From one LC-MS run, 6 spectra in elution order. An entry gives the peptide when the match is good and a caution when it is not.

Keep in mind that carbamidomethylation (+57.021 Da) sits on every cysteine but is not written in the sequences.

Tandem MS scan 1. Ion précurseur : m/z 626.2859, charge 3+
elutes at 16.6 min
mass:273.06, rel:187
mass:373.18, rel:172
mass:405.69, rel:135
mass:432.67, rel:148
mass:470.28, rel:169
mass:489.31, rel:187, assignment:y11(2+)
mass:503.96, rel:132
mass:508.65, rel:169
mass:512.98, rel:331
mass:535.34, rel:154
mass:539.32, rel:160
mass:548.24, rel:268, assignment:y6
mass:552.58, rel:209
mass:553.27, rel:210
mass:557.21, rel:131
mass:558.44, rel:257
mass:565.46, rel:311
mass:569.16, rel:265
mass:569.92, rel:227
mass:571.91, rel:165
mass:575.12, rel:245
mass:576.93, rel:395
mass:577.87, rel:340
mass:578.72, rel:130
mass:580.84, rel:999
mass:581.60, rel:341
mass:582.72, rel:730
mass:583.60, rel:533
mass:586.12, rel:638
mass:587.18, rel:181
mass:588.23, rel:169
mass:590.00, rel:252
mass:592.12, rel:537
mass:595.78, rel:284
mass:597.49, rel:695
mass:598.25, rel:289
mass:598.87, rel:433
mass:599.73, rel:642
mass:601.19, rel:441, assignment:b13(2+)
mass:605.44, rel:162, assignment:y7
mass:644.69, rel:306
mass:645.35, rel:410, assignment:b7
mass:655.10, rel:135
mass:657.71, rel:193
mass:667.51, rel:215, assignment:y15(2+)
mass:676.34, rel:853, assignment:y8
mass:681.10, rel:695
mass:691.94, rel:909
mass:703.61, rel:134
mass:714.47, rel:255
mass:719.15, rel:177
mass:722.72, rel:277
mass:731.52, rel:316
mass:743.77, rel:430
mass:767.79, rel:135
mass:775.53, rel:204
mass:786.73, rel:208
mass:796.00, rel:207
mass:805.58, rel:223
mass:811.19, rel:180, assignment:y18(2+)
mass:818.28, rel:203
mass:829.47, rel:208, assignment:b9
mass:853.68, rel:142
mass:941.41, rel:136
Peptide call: KAGGTETPSAN(deam)GEAGGGESAK (0.95)
Elemental formula: C74H121N23O34; Mass error: -4.7 ppm; Organism: Mus musculus

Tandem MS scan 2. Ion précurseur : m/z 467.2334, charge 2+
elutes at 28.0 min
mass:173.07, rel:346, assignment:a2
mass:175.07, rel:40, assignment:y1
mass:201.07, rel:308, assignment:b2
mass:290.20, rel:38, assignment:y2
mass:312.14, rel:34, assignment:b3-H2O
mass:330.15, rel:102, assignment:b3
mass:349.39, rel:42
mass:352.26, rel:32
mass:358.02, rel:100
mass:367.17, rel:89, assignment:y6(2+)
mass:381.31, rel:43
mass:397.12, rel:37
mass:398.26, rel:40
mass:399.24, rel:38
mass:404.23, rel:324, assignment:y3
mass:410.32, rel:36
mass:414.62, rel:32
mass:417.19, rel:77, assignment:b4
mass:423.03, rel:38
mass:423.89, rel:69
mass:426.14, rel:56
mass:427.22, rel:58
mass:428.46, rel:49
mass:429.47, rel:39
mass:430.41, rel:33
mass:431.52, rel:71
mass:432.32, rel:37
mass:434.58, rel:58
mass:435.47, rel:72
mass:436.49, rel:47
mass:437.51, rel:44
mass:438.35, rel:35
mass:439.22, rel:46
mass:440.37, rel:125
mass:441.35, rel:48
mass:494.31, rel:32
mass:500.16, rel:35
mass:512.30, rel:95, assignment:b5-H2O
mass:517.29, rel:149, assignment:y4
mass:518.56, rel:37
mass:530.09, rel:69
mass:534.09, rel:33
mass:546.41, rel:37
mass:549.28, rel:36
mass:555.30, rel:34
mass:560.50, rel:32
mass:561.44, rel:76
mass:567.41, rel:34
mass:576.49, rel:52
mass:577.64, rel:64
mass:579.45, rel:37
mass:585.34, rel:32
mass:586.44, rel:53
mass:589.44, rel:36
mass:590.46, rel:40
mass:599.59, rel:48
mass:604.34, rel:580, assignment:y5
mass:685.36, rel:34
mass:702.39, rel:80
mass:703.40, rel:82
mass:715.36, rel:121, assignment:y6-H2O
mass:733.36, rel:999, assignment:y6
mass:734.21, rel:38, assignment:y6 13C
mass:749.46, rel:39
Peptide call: SLESINS(fo)R (0.90)
Elemental formula: C37H64N12O16; Mass error: -4.4 ppm

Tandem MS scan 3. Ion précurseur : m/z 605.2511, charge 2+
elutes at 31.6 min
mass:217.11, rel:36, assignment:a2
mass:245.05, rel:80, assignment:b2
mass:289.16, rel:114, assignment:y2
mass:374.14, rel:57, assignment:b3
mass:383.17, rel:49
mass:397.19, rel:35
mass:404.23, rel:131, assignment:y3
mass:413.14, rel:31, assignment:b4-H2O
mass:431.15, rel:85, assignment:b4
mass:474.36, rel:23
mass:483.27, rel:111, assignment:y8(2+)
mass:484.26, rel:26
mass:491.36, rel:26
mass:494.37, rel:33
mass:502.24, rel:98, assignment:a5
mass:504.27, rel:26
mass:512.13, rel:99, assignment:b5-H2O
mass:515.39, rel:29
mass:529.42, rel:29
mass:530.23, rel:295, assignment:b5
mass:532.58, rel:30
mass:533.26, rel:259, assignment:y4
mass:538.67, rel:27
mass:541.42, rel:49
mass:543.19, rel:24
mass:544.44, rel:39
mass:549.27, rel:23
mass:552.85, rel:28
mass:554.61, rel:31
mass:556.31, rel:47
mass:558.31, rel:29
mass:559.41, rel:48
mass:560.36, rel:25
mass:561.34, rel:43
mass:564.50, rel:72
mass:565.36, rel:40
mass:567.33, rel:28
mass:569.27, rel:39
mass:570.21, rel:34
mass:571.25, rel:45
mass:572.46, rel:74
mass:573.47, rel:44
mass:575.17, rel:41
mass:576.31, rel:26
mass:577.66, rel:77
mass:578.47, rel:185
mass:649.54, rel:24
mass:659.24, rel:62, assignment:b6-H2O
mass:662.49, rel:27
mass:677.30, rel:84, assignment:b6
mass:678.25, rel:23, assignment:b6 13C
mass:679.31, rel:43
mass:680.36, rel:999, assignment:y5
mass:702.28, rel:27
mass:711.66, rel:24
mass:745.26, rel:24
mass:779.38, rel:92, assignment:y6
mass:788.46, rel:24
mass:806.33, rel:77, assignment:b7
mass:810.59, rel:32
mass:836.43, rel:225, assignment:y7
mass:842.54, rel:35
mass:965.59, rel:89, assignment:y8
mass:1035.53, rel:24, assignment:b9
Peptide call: DEEGVFEN(deam)NR (0.80) / DEEGVFENN(deam)R (0.20)

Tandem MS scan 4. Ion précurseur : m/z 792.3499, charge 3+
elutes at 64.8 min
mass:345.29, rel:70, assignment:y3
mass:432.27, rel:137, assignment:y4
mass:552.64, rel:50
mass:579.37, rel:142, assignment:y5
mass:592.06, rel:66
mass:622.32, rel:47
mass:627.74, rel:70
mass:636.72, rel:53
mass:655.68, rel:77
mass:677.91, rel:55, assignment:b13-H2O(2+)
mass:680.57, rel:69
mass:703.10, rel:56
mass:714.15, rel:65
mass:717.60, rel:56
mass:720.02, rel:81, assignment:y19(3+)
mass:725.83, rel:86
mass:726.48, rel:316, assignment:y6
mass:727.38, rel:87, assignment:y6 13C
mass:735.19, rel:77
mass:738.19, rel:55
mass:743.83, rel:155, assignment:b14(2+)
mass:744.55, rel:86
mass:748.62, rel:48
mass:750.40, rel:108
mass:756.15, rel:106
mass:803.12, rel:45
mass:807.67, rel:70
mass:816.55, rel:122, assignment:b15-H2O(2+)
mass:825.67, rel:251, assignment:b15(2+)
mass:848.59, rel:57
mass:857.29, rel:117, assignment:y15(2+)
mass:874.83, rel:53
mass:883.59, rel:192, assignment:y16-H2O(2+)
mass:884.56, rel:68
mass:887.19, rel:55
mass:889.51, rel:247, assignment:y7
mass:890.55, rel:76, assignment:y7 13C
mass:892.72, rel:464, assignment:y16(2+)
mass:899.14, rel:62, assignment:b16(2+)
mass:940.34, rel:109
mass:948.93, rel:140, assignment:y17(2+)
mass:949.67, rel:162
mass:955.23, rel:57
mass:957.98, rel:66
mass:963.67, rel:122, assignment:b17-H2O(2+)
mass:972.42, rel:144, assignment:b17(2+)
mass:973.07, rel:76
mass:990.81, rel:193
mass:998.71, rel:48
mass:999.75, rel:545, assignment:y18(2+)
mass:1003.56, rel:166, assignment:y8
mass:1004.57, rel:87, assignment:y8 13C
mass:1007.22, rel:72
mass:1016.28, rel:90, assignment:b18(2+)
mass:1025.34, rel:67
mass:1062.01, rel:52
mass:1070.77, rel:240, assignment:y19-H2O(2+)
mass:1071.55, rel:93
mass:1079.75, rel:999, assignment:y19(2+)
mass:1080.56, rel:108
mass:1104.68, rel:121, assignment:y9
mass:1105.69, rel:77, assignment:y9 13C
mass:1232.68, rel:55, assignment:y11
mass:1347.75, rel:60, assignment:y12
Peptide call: GCCTIADHIN(deam)GATNYFFSPTK (0.95)
Elemental formula: C103H151N27O34S2; Mass error: -3.3 ppm; Organism: Mus musculus

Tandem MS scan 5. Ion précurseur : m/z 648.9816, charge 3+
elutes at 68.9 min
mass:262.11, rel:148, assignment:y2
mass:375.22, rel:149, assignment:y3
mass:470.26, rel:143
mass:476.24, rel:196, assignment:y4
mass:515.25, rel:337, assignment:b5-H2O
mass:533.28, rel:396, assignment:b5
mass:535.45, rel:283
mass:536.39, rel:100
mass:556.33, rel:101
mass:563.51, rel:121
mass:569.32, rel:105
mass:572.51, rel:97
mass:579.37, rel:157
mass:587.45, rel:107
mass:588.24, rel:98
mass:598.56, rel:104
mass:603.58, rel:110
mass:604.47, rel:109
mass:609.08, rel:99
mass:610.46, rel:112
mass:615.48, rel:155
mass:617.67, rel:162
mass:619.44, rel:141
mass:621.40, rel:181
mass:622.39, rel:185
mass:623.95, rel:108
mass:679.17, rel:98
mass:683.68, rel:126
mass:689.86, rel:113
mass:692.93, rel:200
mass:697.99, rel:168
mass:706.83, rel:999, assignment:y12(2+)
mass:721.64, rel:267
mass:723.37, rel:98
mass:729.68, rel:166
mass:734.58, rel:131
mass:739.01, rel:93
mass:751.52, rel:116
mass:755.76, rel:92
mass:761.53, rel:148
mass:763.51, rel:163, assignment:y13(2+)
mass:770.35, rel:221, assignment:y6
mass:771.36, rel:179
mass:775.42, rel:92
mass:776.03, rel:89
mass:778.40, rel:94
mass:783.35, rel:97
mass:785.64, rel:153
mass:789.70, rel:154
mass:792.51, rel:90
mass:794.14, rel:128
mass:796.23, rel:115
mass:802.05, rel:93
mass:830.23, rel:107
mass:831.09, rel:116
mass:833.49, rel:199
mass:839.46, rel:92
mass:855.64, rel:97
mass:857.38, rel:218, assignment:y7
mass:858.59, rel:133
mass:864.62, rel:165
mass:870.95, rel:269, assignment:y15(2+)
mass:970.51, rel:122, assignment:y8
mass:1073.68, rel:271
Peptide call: GFNTLPS(fo)TEISMYTLSR (0.60) / GFNTLPST(fo)EISMYTLSR (0.30)

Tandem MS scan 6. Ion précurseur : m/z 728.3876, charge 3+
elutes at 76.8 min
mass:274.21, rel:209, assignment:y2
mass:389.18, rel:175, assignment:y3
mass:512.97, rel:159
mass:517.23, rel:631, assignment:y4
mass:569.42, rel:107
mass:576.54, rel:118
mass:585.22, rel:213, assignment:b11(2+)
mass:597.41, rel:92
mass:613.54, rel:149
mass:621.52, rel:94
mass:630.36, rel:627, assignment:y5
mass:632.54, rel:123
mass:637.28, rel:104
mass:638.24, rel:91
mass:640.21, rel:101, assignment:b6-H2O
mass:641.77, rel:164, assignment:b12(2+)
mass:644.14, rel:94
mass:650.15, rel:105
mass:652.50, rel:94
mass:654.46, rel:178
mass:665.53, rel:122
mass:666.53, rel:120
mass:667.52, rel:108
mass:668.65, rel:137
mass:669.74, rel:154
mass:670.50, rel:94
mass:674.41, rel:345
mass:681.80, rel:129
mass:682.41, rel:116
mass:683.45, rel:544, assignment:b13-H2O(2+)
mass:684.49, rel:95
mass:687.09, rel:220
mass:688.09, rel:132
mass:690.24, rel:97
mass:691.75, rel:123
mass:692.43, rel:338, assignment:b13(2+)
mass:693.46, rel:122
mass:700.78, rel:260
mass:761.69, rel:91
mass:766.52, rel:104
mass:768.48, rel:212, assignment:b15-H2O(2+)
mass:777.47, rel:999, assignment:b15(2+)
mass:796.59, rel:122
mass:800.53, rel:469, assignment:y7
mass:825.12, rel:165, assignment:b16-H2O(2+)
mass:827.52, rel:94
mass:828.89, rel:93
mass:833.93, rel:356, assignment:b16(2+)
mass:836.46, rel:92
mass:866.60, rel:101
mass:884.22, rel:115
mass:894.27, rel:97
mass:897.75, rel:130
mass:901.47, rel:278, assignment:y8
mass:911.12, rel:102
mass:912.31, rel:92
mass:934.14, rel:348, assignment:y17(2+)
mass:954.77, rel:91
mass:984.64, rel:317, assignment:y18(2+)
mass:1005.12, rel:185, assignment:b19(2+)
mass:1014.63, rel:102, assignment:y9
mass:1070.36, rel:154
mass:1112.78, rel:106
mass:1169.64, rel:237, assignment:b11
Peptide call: NTTPDELLS(fo)AVLTAVLQDVR (0.80)

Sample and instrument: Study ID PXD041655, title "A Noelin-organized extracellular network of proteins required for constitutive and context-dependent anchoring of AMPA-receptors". Species listed for the study: Mus musculus and Rattus norvegicus. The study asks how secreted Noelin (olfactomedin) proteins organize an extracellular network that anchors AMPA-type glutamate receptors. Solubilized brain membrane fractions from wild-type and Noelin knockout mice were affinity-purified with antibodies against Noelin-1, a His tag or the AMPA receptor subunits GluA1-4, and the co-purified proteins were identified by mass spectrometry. Conditions of this sample: method: Orbitrap Elite, nanoLC-MS/MS, CID top-10, positive; genotype: wild type; treatment: affinity purification with anti-GluA1-4 antibody mix. Proteolysis was carried out with trypsin. Fragmentation mode: CID. The fragment scans are low resolution (about ±0.5 m/z).